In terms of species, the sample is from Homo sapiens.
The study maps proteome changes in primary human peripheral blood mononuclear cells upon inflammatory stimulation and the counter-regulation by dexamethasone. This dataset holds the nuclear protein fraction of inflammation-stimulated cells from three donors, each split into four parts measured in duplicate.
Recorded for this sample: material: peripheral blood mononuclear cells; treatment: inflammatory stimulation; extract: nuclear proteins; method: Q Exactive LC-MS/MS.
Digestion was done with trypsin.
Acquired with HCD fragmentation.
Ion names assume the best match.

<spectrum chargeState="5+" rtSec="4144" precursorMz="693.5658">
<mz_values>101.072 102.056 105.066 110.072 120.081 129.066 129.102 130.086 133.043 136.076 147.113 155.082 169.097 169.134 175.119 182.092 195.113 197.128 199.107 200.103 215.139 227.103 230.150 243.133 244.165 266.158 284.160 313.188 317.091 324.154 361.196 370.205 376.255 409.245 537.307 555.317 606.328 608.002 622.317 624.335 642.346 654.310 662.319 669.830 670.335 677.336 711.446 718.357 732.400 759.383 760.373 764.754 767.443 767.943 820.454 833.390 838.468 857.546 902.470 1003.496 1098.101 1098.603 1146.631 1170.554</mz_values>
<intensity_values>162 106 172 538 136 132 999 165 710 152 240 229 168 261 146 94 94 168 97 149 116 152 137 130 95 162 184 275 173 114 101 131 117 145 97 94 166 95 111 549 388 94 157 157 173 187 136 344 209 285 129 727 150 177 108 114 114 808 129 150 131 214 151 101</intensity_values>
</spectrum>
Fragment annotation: 147.113: y1 | 376.255: y3 | 857.546: y8 | 767.443: y14(2+) | 1098.101: y20(2+) | 732.400: y20(3+) | 1146.631: y21(2+) | 764.754: y21(3+) | 200.103: b2 | 313.188: b3 | 555.317: b5 | 642.346: b6 | 838.468: b8 | 129.102: y1-H2O | 130.086: y1-NH3 | 182.092: b2-H2O | 409.245: b4-NH3 | 537.307: b5-H2O | 624.335: b6-H2O | 820.454: b8-H2O | 101.072: a1 | 155.082: internal PG | 169.134: internal PV-CO | 195.113: internal PP | 197.128: internal PV | 199.107: internal PE-CO | 215.139: internal TI | 227.103: internal PE | 230.150: internal TK | 243.133: internal LE | 284.160: internal SPV | 324.154: internal PPE | 622.317: internal PPELAN | 677.336: internal PDAQHK | 102.056: imm(E) | 110.072: imm(H) | 133.043: imm(C(cam)) | 767.943: y14(2+)+i | 1098.603: y20(2+)+i
Peptide matches: {"QAILESPVSSC[+57.0215]PPELANHPDAQHKPGTILTKK": 0.90}
Elemental formula: C151H247N43O48S; Calculated monoisotopic mass: 3462.7929 Da; Mass error: -0.1 ppm; Intensity explained: 72%; Bonds covered: 11 of 31; From protein: Probable ATP-dependent RNA helicase DDX23 (DDX23, Q9BUQ8); Location: 781-812; Species: Homo sapiens; Neutral mass: 3462.793 Da; Order not fixed by the main ion series: Q1-A2, L4-E5, P7-V8, S9-C11, P13-H18, P19-K24, P25-L29, T30-K31